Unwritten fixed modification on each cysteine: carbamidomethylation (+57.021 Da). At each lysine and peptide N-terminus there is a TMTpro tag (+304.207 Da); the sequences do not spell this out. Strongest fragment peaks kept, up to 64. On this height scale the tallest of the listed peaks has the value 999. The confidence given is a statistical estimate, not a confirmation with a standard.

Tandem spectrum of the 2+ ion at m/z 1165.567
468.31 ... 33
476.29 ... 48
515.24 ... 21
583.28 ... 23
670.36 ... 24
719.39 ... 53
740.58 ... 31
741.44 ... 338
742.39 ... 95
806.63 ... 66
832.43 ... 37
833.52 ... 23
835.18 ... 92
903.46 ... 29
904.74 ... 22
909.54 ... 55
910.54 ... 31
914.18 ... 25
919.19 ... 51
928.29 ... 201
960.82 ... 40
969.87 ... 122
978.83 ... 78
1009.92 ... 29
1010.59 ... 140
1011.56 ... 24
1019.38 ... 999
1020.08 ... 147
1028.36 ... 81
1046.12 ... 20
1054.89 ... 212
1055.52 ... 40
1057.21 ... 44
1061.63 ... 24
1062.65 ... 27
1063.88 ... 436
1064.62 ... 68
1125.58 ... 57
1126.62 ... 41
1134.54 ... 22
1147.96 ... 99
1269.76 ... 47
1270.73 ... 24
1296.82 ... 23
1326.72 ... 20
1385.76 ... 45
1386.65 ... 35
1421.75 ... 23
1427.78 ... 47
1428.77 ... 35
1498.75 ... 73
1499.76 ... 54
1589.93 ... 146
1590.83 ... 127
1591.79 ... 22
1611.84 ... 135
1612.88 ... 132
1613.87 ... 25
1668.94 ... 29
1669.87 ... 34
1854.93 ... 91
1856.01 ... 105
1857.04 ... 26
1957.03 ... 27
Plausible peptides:
1) YDSAPATDGSGTALGWTVAW | confident, 99%
Modifications: only the fixed ones; Monoisotopic mass: 2329.1187 Da; Bond coverage: 14 of 19; Precursor neutral mass: 2329.119 Da; Peptide ends: one end was not made by the enzyme; Order not fixed by the main ion series: P5-A6, G9-S10, T17-W20
Fragment annotation:
b1: 468.31
y4: 476.29
b2: 583.28
b3: 670.36
y6: 719.39
b4: 741.44
b4 13C: 742.39
y7: 832.43
y7 13C: 833.52
y8: 903.46
b6: 909.54
b6 13C: 910.54
b7: 1010.59
b7 13C: 1011.56
y10: 1061.63
b8: 1125.58
b8 13C: 1126.62
b10: 1269.76
b10 13C: 1270.73
b11: 1326.72
y14: 1421.75
b12: 1427.78
b12 13C: 1428.77
b13: 1498.75
b13 13C: 1499.76
y16: 1589.93
y16 13C: 1590.83
b14: 1611.84
b14 13C: 1612.88
b15: 1668.94
b15 13C: 1669.87
b16: 1854.93
b16 13C: 1856.01

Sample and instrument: Taxon: Homo sapiens. Experimental condition: strain: HEK293A; material: cells; extract: streptavidin pulldown of biotinylated proteins; multiplexed conditions: Galphaq(Q209L)-TurboID, Galphaq(wild type)-TurboID, TurboID-CaaX control. enzyme=trypsin. Spectra were acquired by CID fragmentation; the instrument was Orbitrap Fusion. Fragment tolerance: 0.5 m/z.